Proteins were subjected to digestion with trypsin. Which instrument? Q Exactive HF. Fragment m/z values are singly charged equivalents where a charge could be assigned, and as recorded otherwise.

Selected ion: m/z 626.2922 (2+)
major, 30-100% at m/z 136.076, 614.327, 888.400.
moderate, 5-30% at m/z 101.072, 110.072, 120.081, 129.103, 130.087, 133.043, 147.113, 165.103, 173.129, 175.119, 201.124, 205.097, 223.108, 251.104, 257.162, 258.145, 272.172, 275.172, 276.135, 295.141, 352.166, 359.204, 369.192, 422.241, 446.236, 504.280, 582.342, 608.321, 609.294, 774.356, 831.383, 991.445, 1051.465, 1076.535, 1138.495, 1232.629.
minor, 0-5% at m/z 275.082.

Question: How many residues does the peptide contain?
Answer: It contains 12 residues.

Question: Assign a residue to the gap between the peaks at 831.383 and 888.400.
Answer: The gap comes to 57.017. The residue that fits is glycine (G), residue mass 57.021.

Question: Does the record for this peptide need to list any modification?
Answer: Yes. On the peptide: carbamidomethylation on C6.

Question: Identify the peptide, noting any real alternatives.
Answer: {"ISYGGC(cam)PASPSR": 0.99}

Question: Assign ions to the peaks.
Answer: 133.043 -> imm C(cam), 136.076 -> imm Y, 173.129 -> a2, 175.119 -> y1, 201.124 -> b2, 223.108 -> int(SY-CO), 251.104 -> int(SY), 275.082 -> int(GGC(cam)), 359.204 -> y3, 446.236 -> y4, 614.327 -> y6, 774.356 -> y7, 831.383 -> y8, 888.400 -> y9, 1051.465 -> y10, 1138.495 -> y11

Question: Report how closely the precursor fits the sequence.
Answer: Using the theoretical m/z of 626.2930, one obtains an error of -1.2 ppm.

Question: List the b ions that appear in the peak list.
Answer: b2.